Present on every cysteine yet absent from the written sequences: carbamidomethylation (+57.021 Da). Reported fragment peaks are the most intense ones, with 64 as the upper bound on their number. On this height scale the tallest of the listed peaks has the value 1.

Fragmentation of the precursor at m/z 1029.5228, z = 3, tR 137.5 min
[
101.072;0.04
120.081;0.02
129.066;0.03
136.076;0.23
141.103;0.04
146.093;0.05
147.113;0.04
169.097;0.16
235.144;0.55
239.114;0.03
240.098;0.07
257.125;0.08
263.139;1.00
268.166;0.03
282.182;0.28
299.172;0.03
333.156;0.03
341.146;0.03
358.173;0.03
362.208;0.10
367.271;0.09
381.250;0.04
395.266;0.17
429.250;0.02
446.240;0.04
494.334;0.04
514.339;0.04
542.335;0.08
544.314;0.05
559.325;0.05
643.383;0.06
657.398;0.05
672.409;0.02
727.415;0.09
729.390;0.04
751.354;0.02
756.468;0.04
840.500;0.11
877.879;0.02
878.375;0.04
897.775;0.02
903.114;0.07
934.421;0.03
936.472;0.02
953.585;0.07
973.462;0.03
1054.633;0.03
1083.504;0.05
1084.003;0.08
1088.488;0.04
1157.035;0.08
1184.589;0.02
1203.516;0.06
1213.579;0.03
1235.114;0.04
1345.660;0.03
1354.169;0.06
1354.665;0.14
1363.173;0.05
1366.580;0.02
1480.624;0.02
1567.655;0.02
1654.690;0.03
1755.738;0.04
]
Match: VYVPALIFGQ(deam)LLTSSNYDDDEKKVTGGR
Posterior probability: 30%
Not ruled out: VYVPALIFGQLLTSSN(deam)YDDDEKKVTGGR (25%)
Same sequence; the site is what is uncertain.
Measured neutral mass: 3085.547 Da
Labelled peaks (first sequence):
[
101.072;0.04 <?>
120.081;0.02 <Imm-F>
129.066;0.03 <?>
136.076;0.23 <Imm-Y>
141.103;0.04 <int. PA-CO>
146.093;0.05 <?>
147.113;0.04 <?>
169.097;0.16 <int. PA>
235.144;0.55 <a2>
239.114;0.03 <?>
240.098;0.07 <?>
257.125;0.08 <?>
263.139;1.00 <b2>
268.166;0.03 <int. VPA>
282.182;0.28 <int. PAL>
299.172;0.03 <?>
333.156;0.03 <?>
341.146;0.03 <?>
358.173;0.03 <?>
362.208;0.10 <b3>
367.271;0.09 <?>
381.250;0.04 <int. VPAL>
395.266;0.17 <int. PALI>
429.250;0.02 <y8-NH3²⁺>
446.240;0.04 <?>
494.334;0.04 <?>
514.339;0.04 <?>
542.335;0.08 <int. PALIF>
544.314;0.05 <?>
559.325;0.05 <?>
643.383;0.06 <b6>
657.398;0.05 <?>
672.409;0.02 <?>
727.415;0.09 <?>
729.390;0.04 <?>
751.354;0.02 <?>
756.468;0.04 <b7>
840.500;0.11 <?>
877.879;0.02 <?>
878.375;0.04 <?>
897.775;0.02 <?>
903.114;0.07 <?>
934.421;0.03 <?>
936.472;0.02 <?>
953.585;0.07 <?>
973.462;0.03 <?>
1054.633;0.03 <?>
1083.504;0.05 <?>
1084.003;0.08 <y20-NH3²⁺>
1088.488;0.04 <?>
1157.035;0.08 <?>
1184.589;0.02 <?>
1203.516;0.06 <?>
1213.579;0.03 <?>
1235.114;0.04 <?>
1345.660;0.03 <?>
1354.169;0.06 <?>
1354.665;0.14 <y25-NH3²⁺>
1363.173;0.05 <?>
1366.580;0.02 <?>
1480.624;0.02 <?>
1567.655;0.02 <?>
1654.690;0.03 <?>
1755.738;0.04 <?>
]

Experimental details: Taxon: Homo sapiens. Experimental condition: strain: U2OS; material: cells; method: Q Exactive HF. The enzyme used for digestion was trypsin. The peptide ions were fragmented by HCD.